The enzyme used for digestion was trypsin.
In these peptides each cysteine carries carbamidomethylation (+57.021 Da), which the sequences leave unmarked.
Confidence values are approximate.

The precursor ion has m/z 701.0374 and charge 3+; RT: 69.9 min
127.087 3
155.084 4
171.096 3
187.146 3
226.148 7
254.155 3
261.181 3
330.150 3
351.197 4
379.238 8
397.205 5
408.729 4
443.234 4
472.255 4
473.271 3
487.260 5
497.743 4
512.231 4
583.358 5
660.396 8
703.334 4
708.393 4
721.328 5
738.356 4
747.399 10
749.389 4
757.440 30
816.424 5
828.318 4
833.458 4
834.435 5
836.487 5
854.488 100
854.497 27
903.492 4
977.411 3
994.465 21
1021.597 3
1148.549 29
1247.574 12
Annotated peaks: [(660.40, "y6"), (757.44, "y7 +P"), (854.50, "y8 +P"), (747.40, "b6"), (834.44, "b7 +S"), (994.47, "b8 +C"), (1148.55, "b10 +PG"), (836.49, "y8-H2O"), (816.42, "b7-H2O"), (397.21, "int PGLE")]
Candidate: IPFLEFSCPGVPPGLETLK - probable
Elemental formula: C99H153N21O27S | Error: -2.9 ppm | Share of listed intensity explained: 40% | Bonds covered: 7 of 18 | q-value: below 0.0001 | Precursor neutral mass: 2100.090 Da | Order taken from the database: I1-F6, P9-G10, G14-K19